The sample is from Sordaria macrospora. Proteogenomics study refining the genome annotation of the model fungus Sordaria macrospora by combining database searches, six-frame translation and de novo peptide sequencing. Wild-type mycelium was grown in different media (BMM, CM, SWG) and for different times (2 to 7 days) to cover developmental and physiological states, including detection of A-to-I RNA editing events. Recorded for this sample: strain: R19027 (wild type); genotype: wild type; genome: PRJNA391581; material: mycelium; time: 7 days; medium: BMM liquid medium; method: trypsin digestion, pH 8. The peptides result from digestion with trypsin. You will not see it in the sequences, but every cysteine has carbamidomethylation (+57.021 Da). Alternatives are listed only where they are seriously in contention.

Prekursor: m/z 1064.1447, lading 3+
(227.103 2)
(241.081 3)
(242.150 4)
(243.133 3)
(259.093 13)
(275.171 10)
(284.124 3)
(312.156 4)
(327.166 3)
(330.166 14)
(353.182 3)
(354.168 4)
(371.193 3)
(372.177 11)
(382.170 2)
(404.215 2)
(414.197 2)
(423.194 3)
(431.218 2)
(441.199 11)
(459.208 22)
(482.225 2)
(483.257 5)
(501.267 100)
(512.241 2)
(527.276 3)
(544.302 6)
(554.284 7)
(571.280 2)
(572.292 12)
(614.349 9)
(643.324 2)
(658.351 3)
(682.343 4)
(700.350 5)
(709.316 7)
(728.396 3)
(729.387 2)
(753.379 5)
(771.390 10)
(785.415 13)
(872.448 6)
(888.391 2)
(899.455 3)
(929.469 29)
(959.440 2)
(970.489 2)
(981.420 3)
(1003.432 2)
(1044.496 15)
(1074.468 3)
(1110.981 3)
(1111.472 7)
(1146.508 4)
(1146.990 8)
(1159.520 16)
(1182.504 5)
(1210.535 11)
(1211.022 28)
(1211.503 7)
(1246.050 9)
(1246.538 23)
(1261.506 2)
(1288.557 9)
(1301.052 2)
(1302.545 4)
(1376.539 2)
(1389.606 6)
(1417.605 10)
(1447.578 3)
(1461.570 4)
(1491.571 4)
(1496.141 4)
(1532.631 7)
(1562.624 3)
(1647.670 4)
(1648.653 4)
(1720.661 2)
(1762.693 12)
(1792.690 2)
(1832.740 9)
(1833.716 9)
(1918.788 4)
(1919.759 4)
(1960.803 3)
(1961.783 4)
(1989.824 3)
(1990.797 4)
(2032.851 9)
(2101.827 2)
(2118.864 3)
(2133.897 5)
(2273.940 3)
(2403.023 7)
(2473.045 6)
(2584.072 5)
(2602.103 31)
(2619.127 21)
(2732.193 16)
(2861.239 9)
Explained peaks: 275.171 y3, 404.215 y4, 501.267 y5, 614.349 y6, 728.396 y7, 785.415 y8, 872.448 y9, 929.469 y10, 1044.496 y11, 1159.520 y12, 1288.557 y13, 1417.605 y14, 709.316 y14(2+), 1532.631 y15, 1647.670 y16, 1762.693 y17, 1833.716 y18, 981.420 y19(2+), 2032.851 y20, 2133.897 y21, 1110.981 y22(2+), 1146.508 y23(2+), 1210.535 y25(2+), 1246.050 y26(2+), 2619.127 y27, 2732.193 y28, 2861.239 y29, 330.166 b3, 459.208 b4, 572.292 b5, 700.350 b6, 771.390 b7, 899.455 b9, 970.489 b10, 483.257 y5-H2O, 2273.940 y23-H2O, 2403.023 y25-NH3, 2473.045 y26-H2O, 2602.103 y27-NH3, 1301.052 y27-H2O(2+), 312.156 b3-H2O, 441.199 b4-H2O, 554.284 b5-H2O, 682.343 b6-H2O, 753.379 b7-H2O, 544.302 a5, 227.103 internal PE, 241.081 internal EE-H2O, 242.150 internal LQ, 243.133 internal LE, 259.093 internal EE, 284.124 internal PEG, 353.182 internal ELQ-H2O, 354.168 internal LEE-H2O, 371.193 internal ELQ, 372.177 internal LEE
Assignment: SLEELQAGAASTAKADDDEEDDGSGNIPEGAK
How sure: confident, 99%
Monoisotopic mass: 3189.4069 Da; Precursor mass error: +1.7 ppm; Matched intensity: 74%; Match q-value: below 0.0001; Residues the ladder does not order: S1-E3, G8-A9, G30-K32